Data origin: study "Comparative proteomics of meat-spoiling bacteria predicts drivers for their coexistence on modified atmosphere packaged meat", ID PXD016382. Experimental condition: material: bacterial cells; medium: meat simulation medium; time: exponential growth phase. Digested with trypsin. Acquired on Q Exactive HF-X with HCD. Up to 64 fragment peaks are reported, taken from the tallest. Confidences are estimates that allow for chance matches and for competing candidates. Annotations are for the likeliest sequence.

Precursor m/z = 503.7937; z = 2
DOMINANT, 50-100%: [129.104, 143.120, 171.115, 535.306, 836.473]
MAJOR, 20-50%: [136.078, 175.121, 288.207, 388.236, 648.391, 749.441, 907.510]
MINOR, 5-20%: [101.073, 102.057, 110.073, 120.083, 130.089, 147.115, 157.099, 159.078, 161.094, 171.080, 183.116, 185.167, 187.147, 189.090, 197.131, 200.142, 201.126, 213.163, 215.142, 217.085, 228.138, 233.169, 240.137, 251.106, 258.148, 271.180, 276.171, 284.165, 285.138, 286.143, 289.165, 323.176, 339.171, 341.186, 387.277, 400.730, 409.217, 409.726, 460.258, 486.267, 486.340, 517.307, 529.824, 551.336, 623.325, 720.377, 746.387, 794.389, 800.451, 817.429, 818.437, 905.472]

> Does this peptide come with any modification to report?
No, none to report.

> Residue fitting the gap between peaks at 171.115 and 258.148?
The gap equals 87.033 and corresponds to serine (S), which has a residue mass of 87.032.

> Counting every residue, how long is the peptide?
It has 9 residues.

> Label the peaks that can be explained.
120.083 = immonium F, 143.120 = a2, 159.078 = int(AS), 161.094 = int(ST-CO), 171.080 = int(ST-H2O), 171.115 = b2, 175.121 = y1, 187.147 = int(TI-CO), 189.090 = int(ST), 197.131 = int(TI-H2O), 215.142 = int(TI), 240.137 = b3-H2O, 258.148 = b3, 289.165 = y2, 341.186 = b4-H2O, 388.236 = y3, 535.306 = y4, 648.391 = y5, 749.441 = y6, 836.473 = y7, 907.510 = y8

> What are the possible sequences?
VASTIFVNR (99%)
Further peaks fit a co-eluting peptide: GVEVQAVHFHSPPYTSPR (4+, m/z 502.76): 157.099 = b2, 286.143 = b3, 460.258 = y4, 623.325 = y5, 720.377 = y6, 817.429 = y7